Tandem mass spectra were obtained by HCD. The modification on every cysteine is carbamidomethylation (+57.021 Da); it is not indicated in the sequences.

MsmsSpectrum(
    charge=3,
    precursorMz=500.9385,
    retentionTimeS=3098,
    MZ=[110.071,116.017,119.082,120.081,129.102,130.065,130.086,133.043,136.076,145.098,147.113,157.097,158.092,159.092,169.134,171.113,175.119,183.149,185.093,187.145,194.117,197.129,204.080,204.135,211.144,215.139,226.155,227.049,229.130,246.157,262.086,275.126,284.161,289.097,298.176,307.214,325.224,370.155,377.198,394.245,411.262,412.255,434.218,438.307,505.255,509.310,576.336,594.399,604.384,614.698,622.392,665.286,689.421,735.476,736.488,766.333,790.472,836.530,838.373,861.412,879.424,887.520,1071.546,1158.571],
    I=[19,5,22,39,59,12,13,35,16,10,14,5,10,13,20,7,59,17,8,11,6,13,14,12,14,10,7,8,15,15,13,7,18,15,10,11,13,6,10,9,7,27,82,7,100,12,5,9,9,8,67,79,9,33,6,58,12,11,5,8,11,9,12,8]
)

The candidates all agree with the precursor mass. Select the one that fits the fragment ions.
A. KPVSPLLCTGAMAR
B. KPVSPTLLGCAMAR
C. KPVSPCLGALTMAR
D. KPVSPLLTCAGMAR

D

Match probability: 0.99
Identified fragments:
  133.043 immonium C(cam)
  157.097 internal SP-CO
  158.092 y1-NH3
  169.134 internal PV-CO
  175.119 y1
  183.149 internal PL-CO
  185.093 internal SP
  187.145 internal LT-CO
  197.129 internal PV
  211.144 internal PL
  215.139 internal LT
  226.155 b2
  229.130 y2-NH3
  246.157 y2
  262.086 internal TC
  284.161 internal PVS
  289.097 internal CAG
  298.176 internal SPL
  307.214 b3-H2O
  325.224 b3
  377.198 y3
  394.245 b4-H2O
  411.262 internal SPLL
  412.255 b4
  434.218 y4
  505.255 y5
  509.310 b5
  594.399 a6
  604.384 b6-H2O
  622.392 b6
  665.286 y6
  735.476 b7
  766.333 y7
  836.530 b8
  861.412 y8-H2O
  879.424 y8
  1071.546 y10-H2O
  1158.571 y11-H2O